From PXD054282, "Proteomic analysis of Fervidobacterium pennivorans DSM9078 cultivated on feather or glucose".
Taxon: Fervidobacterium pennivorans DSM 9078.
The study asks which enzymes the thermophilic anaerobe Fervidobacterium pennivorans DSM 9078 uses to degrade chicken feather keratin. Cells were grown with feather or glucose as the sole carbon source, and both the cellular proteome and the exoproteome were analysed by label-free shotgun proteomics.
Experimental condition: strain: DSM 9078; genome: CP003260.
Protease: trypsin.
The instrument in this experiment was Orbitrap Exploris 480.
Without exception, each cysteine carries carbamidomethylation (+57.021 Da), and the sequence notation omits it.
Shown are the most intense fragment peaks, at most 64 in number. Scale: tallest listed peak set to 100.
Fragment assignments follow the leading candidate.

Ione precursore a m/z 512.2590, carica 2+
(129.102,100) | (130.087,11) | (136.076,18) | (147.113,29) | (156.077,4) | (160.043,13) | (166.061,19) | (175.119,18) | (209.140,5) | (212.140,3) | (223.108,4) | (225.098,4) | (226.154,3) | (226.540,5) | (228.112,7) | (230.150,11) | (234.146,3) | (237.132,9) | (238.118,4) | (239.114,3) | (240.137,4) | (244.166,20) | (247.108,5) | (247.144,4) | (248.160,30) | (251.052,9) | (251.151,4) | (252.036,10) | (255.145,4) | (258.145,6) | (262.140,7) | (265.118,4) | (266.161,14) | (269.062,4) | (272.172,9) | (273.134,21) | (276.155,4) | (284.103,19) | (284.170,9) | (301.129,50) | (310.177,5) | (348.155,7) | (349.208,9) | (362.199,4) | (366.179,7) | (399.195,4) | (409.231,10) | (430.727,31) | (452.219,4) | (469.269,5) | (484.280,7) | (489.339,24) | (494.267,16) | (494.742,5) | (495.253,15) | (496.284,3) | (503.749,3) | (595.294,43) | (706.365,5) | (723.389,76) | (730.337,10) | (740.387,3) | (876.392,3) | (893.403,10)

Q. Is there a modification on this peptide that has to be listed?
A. No reportable modification.

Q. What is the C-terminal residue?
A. R (arginine).

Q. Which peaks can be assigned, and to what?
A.
| m/z | ion |
|---|---|
| 175.119 | y1 |
| 272.172 | y2 |
| 409.231 | y3 |
| 595.294 | y5 |
| 723.389 | y6 |
| 362.199 | y6++ |
| 430.727 | y7++ |
| 301.129 | b2 |
| 255.145 | y2-NH3 |
| 706.365 | y6-NH3 |
| 273.134 | a2 |
| 503.749 | prec-NH3++ |
| 136.076 | imm(Y) |

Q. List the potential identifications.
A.
#1 YHKGEHPR (99%)

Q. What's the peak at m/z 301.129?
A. The ion at m/z 301.129 is b2, corresponding to the first 2 residues (YH), charge 1+.